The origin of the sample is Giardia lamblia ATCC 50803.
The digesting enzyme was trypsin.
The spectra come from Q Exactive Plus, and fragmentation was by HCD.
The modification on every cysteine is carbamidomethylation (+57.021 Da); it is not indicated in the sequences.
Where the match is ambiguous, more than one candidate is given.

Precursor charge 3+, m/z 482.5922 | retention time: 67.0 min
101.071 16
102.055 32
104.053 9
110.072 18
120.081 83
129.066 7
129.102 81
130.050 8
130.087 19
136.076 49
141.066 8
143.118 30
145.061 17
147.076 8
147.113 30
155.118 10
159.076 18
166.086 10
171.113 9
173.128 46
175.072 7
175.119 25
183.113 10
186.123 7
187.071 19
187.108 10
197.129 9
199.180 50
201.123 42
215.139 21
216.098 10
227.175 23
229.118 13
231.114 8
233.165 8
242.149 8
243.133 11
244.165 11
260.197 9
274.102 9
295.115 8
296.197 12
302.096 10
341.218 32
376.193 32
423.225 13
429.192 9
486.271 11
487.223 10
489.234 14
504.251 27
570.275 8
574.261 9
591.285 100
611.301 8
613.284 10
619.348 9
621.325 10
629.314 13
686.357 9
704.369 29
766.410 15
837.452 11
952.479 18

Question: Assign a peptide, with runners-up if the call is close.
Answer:
* LLEADSLLSQSNR - very strong

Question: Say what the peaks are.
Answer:
101.07 imm(Q)
102.06 imm(E)
175.12 y1+
199.18 a2+
227.18 b2+
274.10 int ADS
376.19 y3+
487.22 y4-NH3+
504.25 y4+
574.26 y5-NH3+
591.29 y5+
611.30 b6-H2O+
629.31 b6+
686.36 y6-H2O+
704.37 y6+

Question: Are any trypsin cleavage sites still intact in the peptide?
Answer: Count: 0.

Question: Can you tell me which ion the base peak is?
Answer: The peak at m/z 591.285 is y5+: the last 5 residues (SQSNR), charge 1+.

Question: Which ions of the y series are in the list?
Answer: y1, y3, y4, y5 and y6.

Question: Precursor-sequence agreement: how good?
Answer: From the calculated m/z, 482.5913, an error of +1.8 ppm follows.